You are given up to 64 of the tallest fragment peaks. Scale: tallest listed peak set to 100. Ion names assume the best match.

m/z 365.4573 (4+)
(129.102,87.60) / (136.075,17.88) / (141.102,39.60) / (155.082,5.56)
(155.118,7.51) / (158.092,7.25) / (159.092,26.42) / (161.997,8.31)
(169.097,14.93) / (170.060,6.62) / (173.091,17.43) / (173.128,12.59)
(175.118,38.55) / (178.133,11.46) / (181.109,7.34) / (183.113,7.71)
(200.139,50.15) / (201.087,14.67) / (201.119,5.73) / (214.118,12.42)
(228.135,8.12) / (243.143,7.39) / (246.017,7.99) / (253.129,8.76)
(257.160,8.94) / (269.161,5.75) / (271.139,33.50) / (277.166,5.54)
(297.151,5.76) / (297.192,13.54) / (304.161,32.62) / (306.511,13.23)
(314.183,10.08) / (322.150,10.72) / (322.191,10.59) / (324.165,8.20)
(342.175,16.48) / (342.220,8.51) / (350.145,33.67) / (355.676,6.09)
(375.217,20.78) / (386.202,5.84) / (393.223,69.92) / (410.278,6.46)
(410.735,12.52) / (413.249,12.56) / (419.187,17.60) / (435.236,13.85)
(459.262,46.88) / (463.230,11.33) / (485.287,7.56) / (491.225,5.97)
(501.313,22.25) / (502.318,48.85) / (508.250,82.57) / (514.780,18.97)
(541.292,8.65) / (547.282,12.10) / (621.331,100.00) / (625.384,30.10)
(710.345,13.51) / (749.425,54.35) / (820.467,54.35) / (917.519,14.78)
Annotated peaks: {"internal PA-CO": 141.102, "y1-NH3": 158.092, "internal PA": 169.097, "internal AE-CO": 173.091, "y1": 175.118, "internal AK": 200.139, "internal AE": 201.087, "internal PAK": 297.192, "y8^3": 306.511, "internal K(+114.04)A": 314.183, "y2": 322.191, "y6^2": 375.217, "y3": 393.223, "y7^2": 410.735, "b3": 413.249, "y8^2": 459.262, "y4-NH3": 491.225, "y4": 508.250, "y9-H2O^2": 514.780, "y5": 621.331, "y6": 749.425, "y7": 820.467, "y8": 917.519}
Top hit: VK(+114.04)AEPAKIDAFR
Estimated confidence: confident, 99%
Alternative assignments: none
PTMs: a diglycine remnant of ubiquitin on K2; Elemental formula: C65H107N19O19; Precursor error: +0.7 ppm; Matched intensity: 54%; From protein: Phosphoglycerate kinase 1 (Pgk1, P09411); Protein positions: 140-151; Organism: Mus musculus; Order not fixed by the main ion series: V1-A3

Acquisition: Sample species: Mus musculus. The sample: material: tibialis anterior muscle (pooled); extract: diGly (K-ε-GG) ubiquitin remnant peptide enrichment. For digestion, trypsin was used. Instrument and fragmentation method: Orbitrap Fusion Lumos, HCD.